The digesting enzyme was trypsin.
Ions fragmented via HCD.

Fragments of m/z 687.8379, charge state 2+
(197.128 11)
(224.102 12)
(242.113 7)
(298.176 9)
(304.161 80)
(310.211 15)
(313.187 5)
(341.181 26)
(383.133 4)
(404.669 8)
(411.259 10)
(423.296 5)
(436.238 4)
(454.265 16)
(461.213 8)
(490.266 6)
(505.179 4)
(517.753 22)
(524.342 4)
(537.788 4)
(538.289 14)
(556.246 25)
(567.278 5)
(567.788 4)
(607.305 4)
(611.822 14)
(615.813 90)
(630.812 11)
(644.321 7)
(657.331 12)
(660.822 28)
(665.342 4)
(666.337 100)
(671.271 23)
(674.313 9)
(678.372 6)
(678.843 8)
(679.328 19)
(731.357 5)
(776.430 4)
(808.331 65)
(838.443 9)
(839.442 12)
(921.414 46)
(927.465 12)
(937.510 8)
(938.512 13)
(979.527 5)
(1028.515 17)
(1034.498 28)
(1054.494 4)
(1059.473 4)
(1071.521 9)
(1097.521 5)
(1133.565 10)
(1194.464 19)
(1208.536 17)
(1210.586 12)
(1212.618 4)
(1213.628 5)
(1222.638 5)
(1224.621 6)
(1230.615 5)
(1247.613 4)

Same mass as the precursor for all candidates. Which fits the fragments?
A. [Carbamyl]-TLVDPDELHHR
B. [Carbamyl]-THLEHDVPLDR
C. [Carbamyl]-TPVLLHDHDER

It's C: [Carbamyl]-TPVLLHDHDER. The number of matched b and y ions is 2 for A, 2 for B and 16 for C.

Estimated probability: 0.99
Ion assignments: 615.813 is y10++, 304.161 is y2, 808.331 is y6, 921.414 is y7, 1034.498 is y8, 341.181 is b3, 556.246 is y4, 671.271 is y5, 517.753 is y8++, 679.328 is precursor-NH3++, 454.265 is b4, 310.211 is internal-PVL, 224.102 is b2-H2O, 197.128 is internal-PV, 1133.565 is y9, 1071.521 is b9, 461.213 is y7++, 404.669 is y6++, 242.113 is b2, 1213.628 is y10-H2O M+1, 313.187 is a3, 1230.615 is y10, 423.296 is internal-PVLL, 505.179 is internal-HDHD, 1212.618 is y10-H2O, 607.305 is y10-NH3++